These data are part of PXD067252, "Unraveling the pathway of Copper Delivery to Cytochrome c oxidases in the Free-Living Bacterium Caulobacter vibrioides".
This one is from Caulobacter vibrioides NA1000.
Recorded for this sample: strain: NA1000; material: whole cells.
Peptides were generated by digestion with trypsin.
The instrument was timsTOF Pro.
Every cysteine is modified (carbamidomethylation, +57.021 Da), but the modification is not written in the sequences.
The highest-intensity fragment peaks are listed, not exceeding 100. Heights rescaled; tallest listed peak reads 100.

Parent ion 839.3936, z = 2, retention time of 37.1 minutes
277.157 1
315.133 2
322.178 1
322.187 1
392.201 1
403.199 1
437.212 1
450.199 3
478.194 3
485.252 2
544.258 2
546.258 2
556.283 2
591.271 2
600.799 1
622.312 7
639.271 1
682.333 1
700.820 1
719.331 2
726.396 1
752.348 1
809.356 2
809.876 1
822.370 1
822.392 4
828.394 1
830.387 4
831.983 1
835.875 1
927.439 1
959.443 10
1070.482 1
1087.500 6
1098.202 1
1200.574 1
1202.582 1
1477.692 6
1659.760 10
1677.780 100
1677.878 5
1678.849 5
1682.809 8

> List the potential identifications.
AENYLQHAEHYFR, probability 99%

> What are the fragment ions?
322.187: y2 +FR, 485.252: y3 +Y, 622.312: y4 +H, 822.392: y6 +AE, 959.443: y7 +H, 1087.500: y8 +Q, 544.258: y8^2+, 1200.574: y9 +L, 600.799: y9^2+, 682.333: y10^2+ +Y, 1477.692: y11 +N, 315.133: b3 +AEN, 478.194: b4 +Y, 591.271: b5 +L, 719.331: b6 +Q, 927.439: b8 +HA, 752.348: b12^2+, 1070.482: y8-NH3, 450.199: a4, 830.387: precursor-H2O^2+, 1677.780: precursor